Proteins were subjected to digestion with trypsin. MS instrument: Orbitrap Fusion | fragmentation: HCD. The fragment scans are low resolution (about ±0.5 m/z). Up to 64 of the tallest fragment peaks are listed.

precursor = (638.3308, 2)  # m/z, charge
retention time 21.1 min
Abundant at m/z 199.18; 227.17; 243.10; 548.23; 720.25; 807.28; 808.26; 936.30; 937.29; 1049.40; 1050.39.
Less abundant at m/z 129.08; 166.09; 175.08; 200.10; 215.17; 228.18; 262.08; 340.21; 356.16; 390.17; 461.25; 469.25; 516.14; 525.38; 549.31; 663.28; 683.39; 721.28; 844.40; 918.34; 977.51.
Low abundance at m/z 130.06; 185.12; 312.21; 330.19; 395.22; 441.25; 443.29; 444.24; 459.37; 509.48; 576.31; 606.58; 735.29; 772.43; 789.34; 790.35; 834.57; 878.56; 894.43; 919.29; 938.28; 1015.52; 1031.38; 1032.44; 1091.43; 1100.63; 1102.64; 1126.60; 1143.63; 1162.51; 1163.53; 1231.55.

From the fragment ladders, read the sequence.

The precursor at m/z 638.3308, charge 2+, has a neutral mass of 1274.647 Da.

Reading the y ions from the C-terminus, with water plus a proton (19.018) as the start:
y1 175.08: +156.06 = R
y2 262.08: +87.00 = S
y3 390.17: +128.09 = K/Q
y4 461.25: +71.08 = A
y5 548.23: +86.98 = S
y6 663.28: +115.05 = D
y7 720.25: +56.97 = G
y8 807.28: +87.03 = S
y9 936.30: +129.02 = E
y10 1049.40: +113.10 = L/I
y11 1162.51: +113.11 = L/I
Spacing between the final y ion and MH+: 113.14 = L/I

Series: b; read from: N-terminus; start: a proton (1.007):
b2 227.17: +226.16 = a gap that could be E + P, or L/I + L/I
b3 340.21: +113.04 = L/I
b4 469.25: +129.04 = E

Peptide: LIIESGDSAQSR | calculated mass: 1274.647 Da. These steps cannot tell L from I or K from Q.

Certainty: 99%
Fragment matches: y1 175.08 | y2 262.08 | y3 390.17 | y4 461.25 | y5 548.23 | y6 663.28 | y7 720.25 | y8 807.28 | y9 936.30 | y10 1049.40 | y10²⁺ 525.38 | y11 1162.51 | b2 227.17 | b3 340.21 | b4 469.25 | y4-NH3 444.24 | y8-H2O 789.34 | y9-H2O 918.34 | y10-H2O 1031.38 | a2 199.18 | a3 312.21 | a4 441.25 | y5+i 549.31 | y7+i 721.28 | y8+i 808.26 | y9+i 937.29 | y10+i 1050.39